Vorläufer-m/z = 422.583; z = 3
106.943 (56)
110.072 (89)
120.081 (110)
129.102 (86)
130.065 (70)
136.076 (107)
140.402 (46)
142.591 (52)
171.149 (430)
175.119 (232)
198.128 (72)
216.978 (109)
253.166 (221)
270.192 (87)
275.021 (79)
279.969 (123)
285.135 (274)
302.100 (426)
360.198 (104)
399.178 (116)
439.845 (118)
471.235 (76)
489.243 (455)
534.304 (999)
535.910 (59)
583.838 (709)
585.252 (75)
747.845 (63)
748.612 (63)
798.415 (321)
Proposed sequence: VVLRPSYLYR
Certainty: fairly confident
PTMs: none
Formula: C60H96N16O14
Monoisotopic mass: 1264.7292 Da
Matched intensity: 50%
Precursor neutral mass: 1264.727 Da
Order taken from the database: L3-R4, P5-Y9
Ion assignments: 534.304 [y8++] | 583.838 [y9++] | 171.149 [a2] | 798.415 [y6] | 175.119 [y1] | 136.076 [imm. Y] | 270.192 [internal-LR]

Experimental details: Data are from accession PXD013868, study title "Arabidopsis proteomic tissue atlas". Sample species: Arabidopsis thaliana. Sample conditions: strain: Columbia-0; genotype: wild type. Protein cleavage by trypsin. The fragmentation method was HCD, and the measurements were made on Q Exactive HF.